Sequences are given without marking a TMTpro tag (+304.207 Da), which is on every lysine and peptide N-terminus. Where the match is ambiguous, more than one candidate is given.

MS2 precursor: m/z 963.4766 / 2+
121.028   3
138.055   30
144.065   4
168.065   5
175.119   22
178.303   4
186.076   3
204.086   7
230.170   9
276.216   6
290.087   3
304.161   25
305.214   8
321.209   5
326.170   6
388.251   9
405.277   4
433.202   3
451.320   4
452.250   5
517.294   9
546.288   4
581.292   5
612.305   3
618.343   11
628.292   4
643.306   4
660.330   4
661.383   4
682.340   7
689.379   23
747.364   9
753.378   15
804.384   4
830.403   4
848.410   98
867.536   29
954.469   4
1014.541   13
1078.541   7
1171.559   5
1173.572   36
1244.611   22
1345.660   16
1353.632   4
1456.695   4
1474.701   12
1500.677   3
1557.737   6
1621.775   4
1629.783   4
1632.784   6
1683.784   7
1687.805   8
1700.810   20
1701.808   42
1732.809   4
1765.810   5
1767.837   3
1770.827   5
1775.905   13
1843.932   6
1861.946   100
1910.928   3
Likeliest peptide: M(ox)ETAPIDTSNIEER, near certain, 99%
PTMs: oxidation on M1; Mass error: +0.7 ppm; Intensity explained: 50%; Backbone bonds with an ion: 11 of 13; Protein's organism: Mus musculus; Precursor neutral mass: 1924.939 Da; Residues whose order the peaks leave open: P5-D7
Fragment matches: 175.12 (y(1)); 304.16 (y(2)); 433.20 (y(3)); 546.29 (y(4)); 660.33 (y(5)); 747.36 (y(6)); 848.41 (y(7)); 1173.57 (y(10)); 1244.61 (y(11)); 1345.66 (y(12)); 1474.70 (y(13)); 452.25 (b(1)); 581.29 (b(2)); 682.34 (b(3)); 753.38 (b(4)); 1078.54 (b(7)); 643.31 (y(5)-NH3); 830.40 (y(7)-H2O); 1456.70 (y(13)-H2O); 517.29 (b(2)-CH4SO); 618.34 (b(3)-CH4SO); 689.38 (b(4)-CH4SO); 1014.54 (b(7)-CH4SO); 954.47 (precursor-H2O++); 326.17 (internal-PID); 628.29 (internal-PIDTSN); 305.21 (intact tag)

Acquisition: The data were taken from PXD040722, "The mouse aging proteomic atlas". Species: Mus musculus. Experimental condition: strain: C57BL/6J; genotype: wild type; mixed in run: ages 6, 15, 24 and 30 months. Peptides were generated by digestion with trypsin. The measurements were made on Orbitrap Fusion Lumos.